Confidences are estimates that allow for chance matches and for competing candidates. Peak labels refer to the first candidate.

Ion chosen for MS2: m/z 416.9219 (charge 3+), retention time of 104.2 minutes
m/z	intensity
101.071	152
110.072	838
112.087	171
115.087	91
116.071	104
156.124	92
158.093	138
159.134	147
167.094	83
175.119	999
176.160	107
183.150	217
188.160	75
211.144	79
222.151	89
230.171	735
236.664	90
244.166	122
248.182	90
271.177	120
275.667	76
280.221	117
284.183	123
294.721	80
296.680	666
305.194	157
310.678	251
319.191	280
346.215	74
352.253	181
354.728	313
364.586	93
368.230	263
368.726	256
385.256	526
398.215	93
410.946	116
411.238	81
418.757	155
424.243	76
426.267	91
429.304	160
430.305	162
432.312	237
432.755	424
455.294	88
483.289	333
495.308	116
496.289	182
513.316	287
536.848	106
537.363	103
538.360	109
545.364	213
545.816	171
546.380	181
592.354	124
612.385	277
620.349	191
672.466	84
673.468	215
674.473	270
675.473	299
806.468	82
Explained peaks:
- 175.119: y_1 +R
- 385.256: y_3 +PI
- 513.316: y_4 +Q
- 612.385: y_5 +V
- 806.468: y_7 +GH
- 222.151: b_2(2+) +[TMT6plex]-GR
- 319.191: b_4(2+) +GH
- 368.726: b_5(2+) +V
- 432.755: b_6(2+) +Q
- 158.093: y_1-17
- 271.177: y_2-17
- 368.230: y_3-17
- 495.308: y_4-18
- 496.289: y_4-17
- 426.267: b_2-17
- 483.289: b_3-17
- 620.349: b_4-17
- 310.678: b_4-17(2+)
- 424.243: b_6-17(2+)
- 183.150: PI-28 internal
- 211.144: PI internal
- 101.071: immonium Q
- 110.072: immonium H
- 112.087: immonium R-17
- 230.171: tag ion
Candidates:
1. [TMT6plex]-GRGHVQPIR - 0.99
Elemental formula: C51[13C]4H94N19[15N]O13
Calculated mass: 1247.7414 Da
Bonds covered: 5 of 8
Species: Mus musculus
Order not fixed by the main ion series: G1-R2, G3-H4, P7-I8

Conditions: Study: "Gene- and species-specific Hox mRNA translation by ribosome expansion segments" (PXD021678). The sample derives from Mus musculus. The sample: strain: C3H/10T1/2; material: cell lysate; extract: 4xS1m aptamer RNA pulldown, RNase A eluate. Digestion was done with trypsin. Which instrument and fragmentation? LTQ Orbitrap Elite and HCD.